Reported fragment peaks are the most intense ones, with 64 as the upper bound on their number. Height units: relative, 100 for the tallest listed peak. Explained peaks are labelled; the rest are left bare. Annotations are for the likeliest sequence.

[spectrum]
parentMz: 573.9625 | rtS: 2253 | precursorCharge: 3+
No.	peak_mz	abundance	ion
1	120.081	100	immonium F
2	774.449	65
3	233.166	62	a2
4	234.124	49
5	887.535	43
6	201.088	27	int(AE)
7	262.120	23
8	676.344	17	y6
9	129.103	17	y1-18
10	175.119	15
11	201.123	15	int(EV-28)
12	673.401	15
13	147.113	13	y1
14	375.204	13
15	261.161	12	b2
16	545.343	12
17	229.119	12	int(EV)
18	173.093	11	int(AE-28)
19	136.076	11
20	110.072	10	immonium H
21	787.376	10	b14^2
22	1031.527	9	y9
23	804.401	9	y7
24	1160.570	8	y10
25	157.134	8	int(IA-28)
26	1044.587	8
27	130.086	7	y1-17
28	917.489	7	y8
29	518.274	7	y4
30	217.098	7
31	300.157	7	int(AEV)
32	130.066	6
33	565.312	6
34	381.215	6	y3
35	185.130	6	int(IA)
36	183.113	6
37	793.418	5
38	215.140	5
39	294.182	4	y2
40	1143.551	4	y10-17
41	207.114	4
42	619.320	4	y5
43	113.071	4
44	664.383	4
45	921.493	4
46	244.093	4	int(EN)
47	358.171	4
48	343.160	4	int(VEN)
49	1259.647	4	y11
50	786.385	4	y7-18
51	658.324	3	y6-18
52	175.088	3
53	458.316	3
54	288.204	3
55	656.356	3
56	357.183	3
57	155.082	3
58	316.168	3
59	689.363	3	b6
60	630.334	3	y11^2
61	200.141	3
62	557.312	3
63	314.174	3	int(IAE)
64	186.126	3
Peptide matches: {"FIAEVENLQGTHSFK": "confident, 99%"}
Mods: none | Elemental formula: C78H118N20O24 | Share of listed intensity explained: 55% | Backbone bonds with an ion: 12 of 14 | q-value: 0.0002 | Measured neutral mass: 1718.866 Da | Order not fixed by the main ion series: F1-I2, A3-E4
Likely interfering peptide: NFITQSAVIR, 2+, precursor 574.83. Ions: y1 175.119, b2 262.120, y2 288.204, b3 375.204, y5 545.343, y6 673.401, y7 774.449, y8 887.535

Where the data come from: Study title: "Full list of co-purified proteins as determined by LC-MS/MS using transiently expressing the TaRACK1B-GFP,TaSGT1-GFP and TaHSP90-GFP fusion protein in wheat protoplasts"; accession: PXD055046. Species: Triticum aestivum. The sample: material: protoplasts; genotype: transient expression of TaSGT1-GFP; treatment: bait TaSGT1-GFP; time: 16 h after transfection; extract: immunoprecipitation eluate. The peptides result from digestion with trypsin. Peptide fragmentation: HCD.